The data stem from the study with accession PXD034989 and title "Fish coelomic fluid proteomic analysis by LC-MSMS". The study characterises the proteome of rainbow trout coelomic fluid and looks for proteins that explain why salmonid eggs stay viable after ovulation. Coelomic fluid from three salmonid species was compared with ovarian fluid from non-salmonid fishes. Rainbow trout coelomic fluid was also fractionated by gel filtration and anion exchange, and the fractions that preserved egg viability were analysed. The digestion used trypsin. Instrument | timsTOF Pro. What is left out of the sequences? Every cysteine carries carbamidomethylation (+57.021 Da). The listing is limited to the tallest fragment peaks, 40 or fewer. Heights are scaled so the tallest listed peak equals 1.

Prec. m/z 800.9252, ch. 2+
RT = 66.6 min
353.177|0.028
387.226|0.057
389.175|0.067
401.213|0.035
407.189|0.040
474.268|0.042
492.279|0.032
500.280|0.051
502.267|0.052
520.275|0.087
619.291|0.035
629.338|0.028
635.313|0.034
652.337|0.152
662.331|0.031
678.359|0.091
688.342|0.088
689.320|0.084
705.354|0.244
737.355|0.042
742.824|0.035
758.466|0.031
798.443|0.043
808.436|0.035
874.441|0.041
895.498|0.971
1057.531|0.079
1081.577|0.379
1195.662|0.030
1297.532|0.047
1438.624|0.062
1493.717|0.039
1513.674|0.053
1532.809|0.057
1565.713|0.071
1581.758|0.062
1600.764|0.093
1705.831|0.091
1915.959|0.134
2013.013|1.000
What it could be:
1) GTTFLWPAVQQQPK | 0.90
Calculated monoisotopic mass: 1599.8409 Da; Precursor mass error: -3.2 ppm; Protein match: Inter-alpha-trypsin inhibitor heavy chain H3-like (LOC113055482, A0A6P6KZC9); Residues: 805-818
Fragment annotation: 500.28 is y4; 798.44 is y7; 895.50 is y8; 1081.58 is y9; 407.19 is b4; 520.28 is b5; 874.44 is b8; 389.18 is b4-H2O; 502.27 is b5-H2O; 688.34 is b6-H2O; 492.28 is a5; 652.34 is internal PAVQQQ